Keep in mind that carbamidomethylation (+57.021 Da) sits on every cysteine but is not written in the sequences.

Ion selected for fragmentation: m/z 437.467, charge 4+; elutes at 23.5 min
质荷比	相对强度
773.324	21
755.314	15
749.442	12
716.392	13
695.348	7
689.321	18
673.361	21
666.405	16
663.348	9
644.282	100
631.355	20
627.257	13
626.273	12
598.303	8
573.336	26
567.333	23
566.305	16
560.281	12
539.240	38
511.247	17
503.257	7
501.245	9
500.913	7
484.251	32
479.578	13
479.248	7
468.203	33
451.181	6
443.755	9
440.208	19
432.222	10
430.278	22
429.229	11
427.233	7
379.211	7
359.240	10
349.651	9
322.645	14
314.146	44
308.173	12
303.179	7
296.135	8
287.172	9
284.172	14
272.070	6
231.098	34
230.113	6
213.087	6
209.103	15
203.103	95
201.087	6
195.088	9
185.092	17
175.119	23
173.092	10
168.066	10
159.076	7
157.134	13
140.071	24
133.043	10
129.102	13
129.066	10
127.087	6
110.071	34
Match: GATQGHSGTHM(+15.99)VHAALR
Probability: 99%
Alternatives: none
Modifications: oxidation on M11
Monoisotopic mass: 1745.8380 Da
Intensity explained: 19%
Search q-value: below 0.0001
Protein match: Alanine--tRNA ligase (alaS, P9WFW7)
Measured neutral mass: 1745.839 Da
Stretches of unproven order: G1-A2, G5-H6, S7-M11, A15-L16
Peak annotations:
110.07,Imm-H
129.07,b2
175.12,y1
230.11,b3
284.17,y5^2+
359.24,y3
430.28,y4
566.31,y11-CH4SO^2+
567.33,y5
598.30,y11^2+
663.35,y13-CH4SO^2+
666.41,y6
695.35,y13^2+
749.44,y7-CH4SO
Another precursor seems to contribute: TECGLHAS, 2+, precursor 437.69. Ions: b2 231.10, y3 314.15, y4 427.23, y5 484.25, y6 644.28, y7 773.32

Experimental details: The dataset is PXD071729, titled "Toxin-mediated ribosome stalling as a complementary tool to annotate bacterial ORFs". Sample: Mycobacterium tuberculosis H37Rv. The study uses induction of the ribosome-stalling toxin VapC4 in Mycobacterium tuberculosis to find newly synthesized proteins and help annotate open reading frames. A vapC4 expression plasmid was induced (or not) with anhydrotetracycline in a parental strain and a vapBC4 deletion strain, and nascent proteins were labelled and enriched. Cleavage enzyme: trypsin. Tandem mass spectra were obtained on Orbitrap Eclipse.